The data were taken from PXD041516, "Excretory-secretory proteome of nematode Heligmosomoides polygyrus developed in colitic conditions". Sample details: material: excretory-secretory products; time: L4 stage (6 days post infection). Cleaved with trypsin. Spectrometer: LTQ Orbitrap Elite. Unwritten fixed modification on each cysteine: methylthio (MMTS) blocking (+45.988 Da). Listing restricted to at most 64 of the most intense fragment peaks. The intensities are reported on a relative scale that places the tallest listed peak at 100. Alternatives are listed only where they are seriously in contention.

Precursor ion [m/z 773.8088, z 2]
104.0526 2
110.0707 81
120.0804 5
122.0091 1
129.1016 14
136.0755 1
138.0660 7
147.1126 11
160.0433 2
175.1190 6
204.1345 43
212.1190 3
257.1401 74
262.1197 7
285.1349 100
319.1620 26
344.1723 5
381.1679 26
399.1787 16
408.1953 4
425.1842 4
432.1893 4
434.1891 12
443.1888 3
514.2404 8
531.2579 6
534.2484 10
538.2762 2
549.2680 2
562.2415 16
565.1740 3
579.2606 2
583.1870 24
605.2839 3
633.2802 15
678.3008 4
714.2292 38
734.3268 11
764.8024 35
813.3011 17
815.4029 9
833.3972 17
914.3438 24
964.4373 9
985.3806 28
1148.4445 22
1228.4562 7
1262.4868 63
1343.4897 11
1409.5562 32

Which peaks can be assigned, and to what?
y1 +K 147.1126 | y2 +G 204.1345 | y3 +D 319.1620 | y4 +D 434.1891 | y5 +C 583.1870 | y6 +M 714.2292 | y7 +V 813.3011 | y8 +T 914.3438 | y9 +A 985.3806 | y10 +Y 1148.4445 | y11 +N 1262.4868 | y12 +F 1409.5562 | b2 +HF 285.1349 | b3 +N 399.1787 | b4 +Y 562.2415 | b5 +A 633.2802 | b6 +T 734.3268 | b7 +V 833.3972 | b8 +M 964.4373 | b10 +CD 1228.4562 | b11 +D 1343.4897 | y1-H2O 129.1016 | y5-H2O 565.1740 | b3-H2O 381.1679 | b7-H2O++ 408.1953 | a2 257.1401 | a4 534.2484 | a5 605.2839 | p-H2O++ 764.8024 | FN internal 262.1197 | FNY internal 425.1842 | imm. M 104.0526 | imm. H 110.0707 | imm. F 120.0804 | imm. Y 136.0755

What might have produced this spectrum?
{"HFNYATVMCDDGK": 0.99}